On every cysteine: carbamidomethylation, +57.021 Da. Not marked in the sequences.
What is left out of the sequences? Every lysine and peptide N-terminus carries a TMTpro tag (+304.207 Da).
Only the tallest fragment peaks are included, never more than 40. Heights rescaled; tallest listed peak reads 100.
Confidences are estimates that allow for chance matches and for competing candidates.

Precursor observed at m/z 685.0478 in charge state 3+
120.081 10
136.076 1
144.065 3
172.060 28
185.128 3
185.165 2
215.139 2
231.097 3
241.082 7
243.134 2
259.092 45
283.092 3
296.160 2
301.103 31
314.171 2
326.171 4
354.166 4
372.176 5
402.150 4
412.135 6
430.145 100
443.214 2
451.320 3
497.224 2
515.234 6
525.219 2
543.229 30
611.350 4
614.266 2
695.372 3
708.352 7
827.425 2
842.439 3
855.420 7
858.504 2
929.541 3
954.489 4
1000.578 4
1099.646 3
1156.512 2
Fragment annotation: 120.081 -> F immonium, 136.076 -> Y immonium, 708.352 -> b3, 827.425 -> a4, 855.420 -> b4, 858.504 -> y7, 929.541 -> y8, 954.489 -> b5, 1000.578 -> y9, 1099.646 -> y10
Sequence: Q[Ammonia-loss]EYFVVAATLQDIIR [tentative, 40%]; alternatively other [tentative, 60%]
Observed mass: 2052.122 Da

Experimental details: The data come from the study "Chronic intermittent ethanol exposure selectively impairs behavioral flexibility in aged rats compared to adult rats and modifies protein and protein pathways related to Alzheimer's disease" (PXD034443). Source organism: Rattus norvegicus. Experimental condition: material: hippocampus; time: aged (70 weeks old at start); tmt mix: ethanol gavage and water gavage rats; fraction: 11. The digestion used trypsin. Data acquired on Q Exactive HF.